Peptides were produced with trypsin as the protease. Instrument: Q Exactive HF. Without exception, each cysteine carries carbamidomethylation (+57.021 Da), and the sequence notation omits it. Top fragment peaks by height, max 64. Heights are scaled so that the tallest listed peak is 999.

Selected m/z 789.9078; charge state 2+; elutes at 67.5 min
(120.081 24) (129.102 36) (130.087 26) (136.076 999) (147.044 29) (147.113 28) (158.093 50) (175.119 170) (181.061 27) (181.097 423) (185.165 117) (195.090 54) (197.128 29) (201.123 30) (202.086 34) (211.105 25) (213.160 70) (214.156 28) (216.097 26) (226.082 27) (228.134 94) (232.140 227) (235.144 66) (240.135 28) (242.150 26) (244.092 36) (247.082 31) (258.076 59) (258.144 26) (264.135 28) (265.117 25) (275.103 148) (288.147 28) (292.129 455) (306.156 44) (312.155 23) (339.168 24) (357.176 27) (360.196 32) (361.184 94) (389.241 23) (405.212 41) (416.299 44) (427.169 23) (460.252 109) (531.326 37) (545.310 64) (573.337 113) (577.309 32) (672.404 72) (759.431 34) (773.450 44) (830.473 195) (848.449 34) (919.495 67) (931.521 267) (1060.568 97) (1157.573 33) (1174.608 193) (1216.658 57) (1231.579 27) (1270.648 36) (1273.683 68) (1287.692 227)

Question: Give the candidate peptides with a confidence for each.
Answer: YQLNETGTVIVEGR - secure

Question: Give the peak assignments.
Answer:
* 136.076 = Imm-Y
* 158.093 = y1-NH3
* 175.119 = y1
* 185.165 = int(VI-CO)
* 201.123 = int(TV)
* 213.160 = int(VI)
* 214.156 = int(QL-CO)
* 216.097 = int(NE-CO)
* 226.082 = int(NE-H2O)
* 228.134 = int(LN)
* 232.140 = y2
* 240.135 = int(GTV-H2O)
* 242.150 = int(QL)
* 244.092 = int(NE)
* 258.144 = int(GTV)
* 264.135 = a2
* 275.103 = b2-NH3
* 292.129 = b2
* 339.168 = int(LNE-H2O)
* 357.176 = int(LNE)
* 361.184 = y3
* 405.212 = b3
* 460.252 = y4
* 573.337 = y5
* 672.404 = y6
* 773.450 = y7
* 830.473 = y8
* 931.521 = y9
* 1060.568 = y10
* 1157.573 = y11-NH3
* 1174.608 = y11
* 1287.692 = y12

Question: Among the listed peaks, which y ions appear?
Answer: y1, y2, y3, y4, y5, y6, y7, y8, y9, y10, y11 and y12.